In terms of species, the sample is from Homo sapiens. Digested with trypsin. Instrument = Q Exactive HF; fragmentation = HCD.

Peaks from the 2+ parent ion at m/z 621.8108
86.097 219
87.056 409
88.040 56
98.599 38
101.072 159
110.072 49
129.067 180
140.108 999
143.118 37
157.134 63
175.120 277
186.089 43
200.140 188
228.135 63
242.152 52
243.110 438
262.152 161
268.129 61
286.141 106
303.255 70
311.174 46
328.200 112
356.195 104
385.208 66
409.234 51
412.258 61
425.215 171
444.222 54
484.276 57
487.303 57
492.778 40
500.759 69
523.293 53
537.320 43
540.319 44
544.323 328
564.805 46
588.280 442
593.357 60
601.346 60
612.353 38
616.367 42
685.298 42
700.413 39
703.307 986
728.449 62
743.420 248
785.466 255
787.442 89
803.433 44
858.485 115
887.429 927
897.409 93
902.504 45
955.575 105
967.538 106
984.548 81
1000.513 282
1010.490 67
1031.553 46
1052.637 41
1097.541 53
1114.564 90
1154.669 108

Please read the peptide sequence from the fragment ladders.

The precursor's neutral mass is 1241.607 Da, given m/z 621.8108 and charge 2+.

Reading from the C-terminal end, the y series starts at water plus a proton (19.018):
y1 175.120: +156.102 = R
y2 262.152: +87.032 = S
y3 425.215: +163.063 = Y
y4 588.280: +163.065 = Y
y5 703.307: +115.027 = D
y 887.429: +184.122 = a gap (could be A + L/I, in either order)
y 1000.513: +113.084 = L/I
y 1114.564: +114.051 = N
Taking the last y ion from MH+ leaves 128.05 = a gap (could be Q, or A + G, in either order)

Stepping through the b ions from the N-terminus, beginning from a proton (1.007):
b 129.067: +128.060 = a gap (could be Q, or A + G, in either order)
b 243.110: +114.043 = N
b 356.195: +113.085 = L/I
b 540.319: +184.124 = a gap (could be A + L/I, in either order)

Together the steps give [128.060 Da]NL[184.124 Da]DYYSR, with each open stretch written as its mass. Each L may be isoleucine.

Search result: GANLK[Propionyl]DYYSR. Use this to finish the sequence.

- GA: calculated 128.059, observed 128.060
- K[Propionyl]: calculated 184.121, observed 184.124
Its calculated mass is 1241.604 Da, and the precursor gives 1241.607.

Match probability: 90%
Assignments: 86.10: immonium L/I | 87.06: immonium N | 88.04: immonium D | 101.07: a2 | 129.07: b2 | 175.12: y1 | 186.09: int AN | 200.14: int NL-CO | 228.14: int NL | 243.11: b3 | 262.15: y2 | 328.20: a4 | 356.20: b4 | 412.26: int NLK[Propionyl] | 425.22: y3 | 444.22: y6++ | 500.76: y7++ | 523.29: b5-NH3 | 540.32: b5 | 588.28: y4 | 685.30: y5-H2O | 703.31: y5 | 887.43: y6 | 1000.51: y7 | 1114.56: y8